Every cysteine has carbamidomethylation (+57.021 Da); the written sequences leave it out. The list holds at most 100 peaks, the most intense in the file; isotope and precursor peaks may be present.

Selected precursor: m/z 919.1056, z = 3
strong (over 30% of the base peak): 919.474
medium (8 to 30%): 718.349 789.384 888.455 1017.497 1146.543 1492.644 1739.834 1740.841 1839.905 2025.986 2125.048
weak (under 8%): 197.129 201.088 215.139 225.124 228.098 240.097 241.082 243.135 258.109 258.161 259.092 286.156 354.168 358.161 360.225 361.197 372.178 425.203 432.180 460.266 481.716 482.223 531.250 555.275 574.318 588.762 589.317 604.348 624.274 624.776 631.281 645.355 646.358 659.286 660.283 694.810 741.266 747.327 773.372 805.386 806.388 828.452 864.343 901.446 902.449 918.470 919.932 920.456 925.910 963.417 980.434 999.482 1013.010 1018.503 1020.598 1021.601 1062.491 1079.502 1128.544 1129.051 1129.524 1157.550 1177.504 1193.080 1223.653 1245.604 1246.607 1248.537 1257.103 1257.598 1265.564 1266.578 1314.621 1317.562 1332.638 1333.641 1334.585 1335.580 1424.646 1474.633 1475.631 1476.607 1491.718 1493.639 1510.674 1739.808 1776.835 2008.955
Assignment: EIEAGMVWVNSSN[Deamidated]DSDFRIPFGGVK (weak, 50%)
Measured neutral mass: 2754.295 Da
Explained peaks: a2+ 215.139, b2-H2O+ 225.124, internal EAG-H2O 240.097, b2+ 243.135, internal EAG 258.109, b3-H2O+ 354.168, y4+ 360.225, b3+ 372.178, b4-H2O+ 425.203, b5-H2O+ 482.223, y6+ 604.348, b6+ 631.281, y13-NH3++ 718.349, y15-NH3++ 805.386, y9+ 1020.598, y9+ iso1 1021.601, y20++ 1128.544, y20++ iso1 1129.051, b10+ 1129.524, y23++ 1257.103, y17+ 1839.905, y18-NH3+ 2008.955, y18+ 2025.986, y19+ 2125.048

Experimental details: The sample is from Sordaria macrospora. Experimental condition: strain: R19027 (wild type); genotype: wild type; genome: PRJNA391581; material: mycelium; time: 7 days; medium: BMM liquid medium; method: trypsin digestion, pH 8. Digestion protease: trypsin.